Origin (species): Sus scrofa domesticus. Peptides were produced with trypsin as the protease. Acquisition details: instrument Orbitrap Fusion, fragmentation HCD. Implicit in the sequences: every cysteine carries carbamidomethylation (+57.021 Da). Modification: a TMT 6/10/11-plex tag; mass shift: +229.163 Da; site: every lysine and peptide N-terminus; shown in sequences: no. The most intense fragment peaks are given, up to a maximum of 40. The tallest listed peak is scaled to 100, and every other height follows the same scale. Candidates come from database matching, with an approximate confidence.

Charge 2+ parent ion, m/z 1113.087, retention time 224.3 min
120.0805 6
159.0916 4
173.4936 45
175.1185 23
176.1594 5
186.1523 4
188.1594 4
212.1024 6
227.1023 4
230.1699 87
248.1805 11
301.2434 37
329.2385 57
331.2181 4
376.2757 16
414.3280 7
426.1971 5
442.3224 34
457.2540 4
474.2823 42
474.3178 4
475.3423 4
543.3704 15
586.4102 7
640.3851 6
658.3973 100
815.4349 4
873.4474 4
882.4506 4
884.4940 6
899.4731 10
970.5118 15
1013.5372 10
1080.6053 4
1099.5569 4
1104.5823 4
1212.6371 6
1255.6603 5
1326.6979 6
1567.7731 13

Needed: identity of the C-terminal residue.
Arginine, R.

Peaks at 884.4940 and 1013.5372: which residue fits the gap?
Spacing 129.0432 -> glutamate (E), residue mass 129.0426.

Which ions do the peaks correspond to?
159.0916,imm W
175.1185,y1
212.1024,int(PN)
227.1023,int(PE)
230.1699,whole tag
301.2434,a1
329.2385,b1
414.3280,a2
426.1971,int(PNVD)
442.3224,b2
457.2540,y3-17
474.2823,y3
543.3704,b3
640.3851,b4-18
658.3973,b4
882.4506,y7-17
884.4940,b6
899.4731,y7
970.5118,y8
1013.5372,b7
1099.5569,y9
1104.5823,p-17^2
1212.6371,y10
1255.6603,b9
1326.6979,b10
1567.7731,y13

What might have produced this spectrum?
{"VITDPEELEAPNVDWLR": 0.99}

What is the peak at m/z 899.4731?
Identity of m/z 899.4731: y7 - the last 7 residues (PNVDWLR), charge 1+.

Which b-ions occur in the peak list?
b1, b2, b3, b4, b6, b7, b9 and b10.